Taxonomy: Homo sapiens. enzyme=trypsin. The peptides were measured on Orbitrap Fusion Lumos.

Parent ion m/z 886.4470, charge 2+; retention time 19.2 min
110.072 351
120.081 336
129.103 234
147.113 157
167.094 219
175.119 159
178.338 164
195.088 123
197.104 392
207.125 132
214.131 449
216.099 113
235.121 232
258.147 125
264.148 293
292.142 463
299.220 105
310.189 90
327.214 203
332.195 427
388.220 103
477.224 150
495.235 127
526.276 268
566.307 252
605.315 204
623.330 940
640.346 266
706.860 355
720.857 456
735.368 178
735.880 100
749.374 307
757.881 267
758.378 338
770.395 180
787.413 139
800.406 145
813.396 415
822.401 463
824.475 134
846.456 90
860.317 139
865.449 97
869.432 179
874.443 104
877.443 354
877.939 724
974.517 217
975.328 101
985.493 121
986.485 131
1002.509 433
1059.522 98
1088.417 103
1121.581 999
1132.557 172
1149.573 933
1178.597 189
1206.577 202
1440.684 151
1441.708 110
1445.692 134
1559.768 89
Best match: GRLPSEFSQFPH[Carbamidomethyl]GQK
Estimated confidence: 0.90
Modifications: carbamidomethylation on H12
Molecular formula: C79H118N24O23
Theoretical neutral mass: 1770.8802 Da
Share of listed intensity explained: 67%
Backbone bonds with an ion: 11 of 14
Protein match: Semenogelin-1 (SEMG1, P04279)
Residues: 30-44
Precursor neutral mass: 1770.879 Da
What each peak is:
- 110.072: immonium H
- 120.081: immonium F
- 129.103: y1-H2O
- 147.113: y1
- 197.104: b2-NH3
- 214.131: b2
- 216.099: SQ internal
- 258.147: y2-NH3
- 264.148: PH[Carbamidomethyl]-CO internal
- 292.142: PH[Carbamidomethyl] internal
- 299.220: a3
- 310.189: b3-NH3
- 327.214: b3
- 332.195: y3
- 477.224: PH[Carbamidomethyl]GQ internal
- 526.276: y4
- 623.330: y5
- 640.346: b6
- 720.857: b12^2
- 749.374: b13^2
- 770.395: y6
- 787.413: b7
- 813.396: b14^2
- 846.456: a8
- 874.443: b8
- 877.443: prec-H2O^2
- 877.939: prec-NH3^2
- 985.493: y8
- 1002.509: b9
- 1121.581: a10
- 1132.557: y9
- 1149.573: b10
- 1440.684: b12
- 1445.692: y12